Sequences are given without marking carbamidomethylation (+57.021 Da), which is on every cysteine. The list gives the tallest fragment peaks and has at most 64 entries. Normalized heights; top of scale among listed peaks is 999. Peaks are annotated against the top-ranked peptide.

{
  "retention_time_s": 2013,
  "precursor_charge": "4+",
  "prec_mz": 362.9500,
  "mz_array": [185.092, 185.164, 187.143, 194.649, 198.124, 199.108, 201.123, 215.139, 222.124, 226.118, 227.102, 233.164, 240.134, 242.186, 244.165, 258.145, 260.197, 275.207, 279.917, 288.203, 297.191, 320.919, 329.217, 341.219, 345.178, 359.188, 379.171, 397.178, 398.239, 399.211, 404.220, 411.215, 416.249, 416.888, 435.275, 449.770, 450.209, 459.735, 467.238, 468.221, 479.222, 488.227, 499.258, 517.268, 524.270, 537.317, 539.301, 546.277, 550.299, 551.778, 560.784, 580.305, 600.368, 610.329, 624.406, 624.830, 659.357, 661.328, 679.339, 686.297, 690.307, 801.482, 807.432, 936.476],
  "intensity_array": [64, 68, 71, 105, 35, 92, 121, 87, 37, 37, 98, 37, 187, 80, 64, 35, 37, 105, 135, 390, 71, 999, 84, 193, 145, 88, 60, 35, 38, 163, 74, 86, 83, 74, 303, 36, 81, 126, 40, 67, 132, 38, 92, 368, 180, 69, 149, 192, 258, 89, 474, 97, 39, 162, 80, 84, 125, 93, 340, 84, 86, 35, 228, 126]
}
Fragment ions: 288.20 is y2, 435.28 is y3, 550.30 is y4, 679.34 is y5, 807.43 is y6, 404.22 is y6++, 936.48 is y7, 517.27 is y8++, 345.18 is y8+++, 560.78 is y9++, 624.83 is y10++, 416.89 is y10+++, 201.12 is b2, 329.22 is b3, 416.25 is b4, 661.33 is y5-H2O, 459.74 is y7-H2O++, 551.78 is y9-H2O++, 398.24 is b4-H2O, 185.09 is int SP, 199.11 is int PE-CO, 227.10 is int PE, 240.13 is int EK-H2O, 242.19 is int LK, 258.15 is int EK
Match: SLKSPEKEDFLR
Est. probability: 99%
Modifications: none
Formula: C64H105N17O21
Calculated mass: 1447.7671 Da
Precursor mass error: +2.6 ppm
Bonds covered: 9 of 11
Measured neutral mass: 1447.771 Da
Residues the ladder does not order: S1-L2, L11-R12

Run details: The material is from Homo sapiens. The peptides come from proteins digested with trypsin. These are HCD spectra.